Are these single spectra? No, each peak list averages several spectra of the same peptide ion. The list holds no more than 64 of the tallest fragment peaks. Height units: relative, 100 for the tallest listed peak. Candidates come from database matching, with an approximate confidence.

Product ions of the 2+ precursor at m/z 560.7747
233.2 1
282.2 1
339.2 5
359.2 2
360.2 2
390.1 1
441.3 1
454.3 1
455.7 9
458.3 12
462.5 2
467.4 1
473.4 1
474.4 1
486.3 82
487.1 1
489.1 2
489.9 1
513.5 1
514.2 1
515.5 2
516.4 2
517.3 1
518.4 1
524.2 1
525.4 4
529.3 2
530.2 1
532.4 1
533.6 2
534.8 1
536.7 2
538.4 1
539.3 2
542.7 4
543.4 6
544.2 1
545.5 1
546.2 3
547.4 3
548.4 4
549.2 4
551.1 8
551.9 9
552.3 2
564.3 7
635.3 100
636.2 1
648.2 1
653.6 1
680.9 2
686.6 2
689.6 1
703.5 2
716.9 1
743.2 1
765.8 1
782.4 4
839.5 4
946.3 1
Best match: E[Glu->pyro-Glu]VAGFAPYER (99%)
Modified residues: cyclisation to pyroglutamate on E1
Formula: C52H73N13O15
Monoisotopic mass: 1119.5349 Da
Bond coverage: 5 of 9
Annotated peaks: y4 (564.3); y5 (635.3); y6 (782.4); y7 (839.5); y8²⁺ (455.7); b4 (339.2); b5 (486.3); y4-H2O (546.2); b6-H2O (539.3); a5 (458.3); parent-H2O²⁺ (551.9); b5+i (487.1); y5+i (636.2)

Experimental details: This sample is of Schizosaccharomyces pombe origin. Fragmentation used: CID. Fragments were measured at unit resolution, so match them within 0.5 m/z.